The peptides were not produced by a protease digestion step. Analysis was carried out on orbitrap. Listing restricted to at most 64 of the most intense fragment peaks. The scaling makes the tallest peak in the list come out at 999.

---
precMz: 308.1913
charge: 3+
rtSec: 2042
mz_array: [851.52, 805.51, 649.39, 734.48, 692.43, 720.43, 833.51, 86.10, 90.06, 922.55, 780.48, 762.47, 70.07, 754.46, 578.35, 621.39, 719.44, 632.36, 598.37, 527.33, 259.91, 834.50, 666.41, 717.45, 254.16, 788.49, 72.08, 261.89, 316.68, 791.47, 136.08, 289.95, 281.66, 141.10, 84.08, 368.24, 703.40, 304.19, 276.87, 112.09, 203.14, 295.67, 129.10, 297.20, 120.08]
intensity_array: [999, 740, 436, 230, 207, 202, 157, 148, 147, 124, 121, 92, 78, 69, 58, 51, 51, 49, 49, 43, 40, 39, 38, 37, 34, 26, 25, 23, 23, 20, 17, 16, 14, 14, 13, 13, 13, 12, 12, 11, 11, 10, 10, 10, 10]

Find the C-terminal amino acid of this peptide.
Residue: alanine (A).

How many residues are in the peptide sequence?
Its length is 9 residues.

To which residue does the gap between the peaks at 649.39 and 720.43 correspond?
Delta = 71.04; match: alanine (A) (residue mass 71.04).

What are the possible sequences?
APRAPRALA
Certainty: very high

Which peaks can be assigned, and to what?
y1 = 90.06, y2 = 203.14, y5 = 527.33, y6 = 598.37, y7 = 754.46, y8 = 851.52, b6 = 649.39, b7 = 720.43, b8 = 833.51, y8-NH3 = 834.50, b6-NH3 = 632.36, b6-NH3^2 = 316.68, b7-NH3 = 703.40, a2 = 141.10, a3 = 297.20, a6 = 621.39, a7 = 692.43, a8 = 805.51, int(PR) = 254.16, int(PRAPR) = 578.35, immonium P = 70.07, immonium L/I = 86.10, immonium R-NH3 = 112.09

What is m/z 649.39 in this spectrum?
m/z 649.39 represents b6, namely the first 6 residues (APRAPR), charge 1+.